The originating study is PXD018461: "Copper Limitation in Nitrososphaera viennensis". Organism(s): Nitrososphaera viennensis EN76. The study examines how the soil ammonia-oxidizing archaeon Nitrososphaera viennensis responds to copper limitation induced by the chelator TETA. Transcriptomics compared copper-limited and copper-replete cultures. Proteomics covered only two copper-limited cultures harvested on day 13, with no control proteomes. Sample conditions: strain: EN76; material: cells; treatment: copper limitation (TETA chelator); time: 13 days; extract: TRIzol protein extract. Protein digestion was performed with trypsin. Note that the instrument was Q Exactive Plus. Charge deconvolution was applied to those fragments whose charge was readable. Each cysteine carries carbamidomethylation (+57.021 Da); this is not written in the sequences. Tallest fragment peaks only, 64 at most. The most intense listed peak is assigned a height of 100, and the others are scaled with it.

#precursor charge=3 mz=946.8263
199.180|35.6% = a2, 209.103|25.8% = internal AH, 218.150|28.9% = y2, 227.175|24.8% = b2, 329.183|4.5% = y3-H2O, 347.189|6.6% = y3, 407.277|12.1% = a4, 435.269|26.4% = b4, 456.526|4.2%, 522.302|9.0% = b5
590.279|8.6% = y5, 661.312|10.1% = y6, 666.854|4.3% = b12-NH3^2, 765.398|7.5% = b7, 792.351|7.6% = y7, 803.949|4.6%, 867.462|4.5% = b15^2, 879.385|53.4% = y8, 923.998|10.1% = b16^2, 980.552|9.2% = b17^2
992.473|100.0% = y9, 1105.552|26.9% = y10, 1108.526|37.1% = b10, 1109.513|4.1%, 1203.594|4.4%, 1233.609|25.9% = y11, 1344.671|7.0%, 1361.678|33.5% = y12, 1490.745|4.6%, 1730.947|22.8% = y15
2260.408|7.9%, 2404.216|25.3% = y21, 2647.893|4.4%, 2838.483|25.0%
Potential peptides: {"LLAHSNEEVDKLKQQIISMANEEAK": "99%"}
Modifications: none | Molecular formula: C121H204N34O42S | Calculated monoisotopic mass: 2837.4593 Da | Precursor mass error: -0.8 ppm | Matched intensity: 89% | Backbone bonds with an ion: 15 of 24 | Organism: Nitrososphaera viennensis | Neutral mass: 2837.457 Da | Order taken from the database: A3-H4, N6-E7, E8-D10, K11-K13, N21-E22, A24-K25